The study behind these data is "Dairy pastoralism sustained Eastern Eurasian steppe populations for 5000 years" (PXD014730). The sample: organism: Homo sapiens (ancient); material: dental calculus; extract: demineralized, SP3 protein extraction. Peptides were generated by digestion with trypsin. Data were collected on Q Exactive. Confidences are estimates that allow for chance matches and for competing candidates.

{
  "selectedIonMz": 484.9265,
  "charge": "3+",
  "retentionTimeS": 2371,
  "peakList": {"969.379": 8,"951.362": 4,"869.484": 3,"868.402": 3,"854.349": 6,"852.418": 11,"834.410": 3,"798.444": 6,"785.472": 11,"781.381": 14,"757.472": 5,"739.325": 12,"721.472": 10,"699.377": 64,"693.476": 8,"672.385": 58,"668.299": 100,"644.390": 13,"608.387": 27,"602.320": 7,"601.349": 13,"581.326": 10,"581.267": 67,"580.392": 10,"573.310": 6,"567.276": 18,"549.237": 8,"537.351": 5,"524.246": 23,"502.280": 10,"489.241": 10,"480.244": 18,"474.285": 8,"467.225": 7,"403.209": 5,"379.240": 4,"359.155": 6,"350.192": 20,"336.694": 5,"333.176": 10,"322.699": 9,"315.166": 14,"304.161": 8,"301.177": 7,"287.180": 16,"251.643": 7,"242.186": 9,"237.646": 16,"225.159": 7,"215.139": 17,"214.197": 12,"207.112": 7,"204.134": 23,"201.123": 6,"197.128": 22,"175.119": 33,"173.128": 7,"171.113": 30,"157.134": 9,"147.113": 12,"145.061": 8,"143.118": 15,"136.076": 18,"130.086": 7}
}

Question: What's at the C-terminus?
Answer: Arginine, i.e. R.

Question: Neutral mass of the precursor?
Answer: First m/z − 1.00728, then × 3: 1451.758 Da.

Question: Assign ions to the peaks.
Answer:
y1 +R: 175.119
y2 +E: 304.161
y3 +Y: 467.225
y4 +G: 524.246
y5 +G: 581.267
y6 +S: 668.299
y7 +L: 781.381
y8 +A: 852.418
b3 +VM[+15.9949]R: 403.209
b4 +V: 502.280
b4^2: 251.643
b5 +V: 601.349
b5^2: 301.177
b6 +A: 672.385
b6^2: 336.694
b7 +L: 785.472
y8-H2O: 834.410
b5-CH4SO: 537.351
b6-CH4SO: 608.387
b7-CH4SO: 721.472
a4: 474.285
a6: 644.390
a7: 757.472
VA-CO internal: 143.118
SG internal: 145.061
VA internal: 171.113
LS-CO internal: 173.128
LS internal: 201.123
LSGG internal: 315.166
imm Y: 136.076

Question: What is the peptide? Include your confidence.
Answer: VM[+15.9949]RVVALSGGYER - high, 99%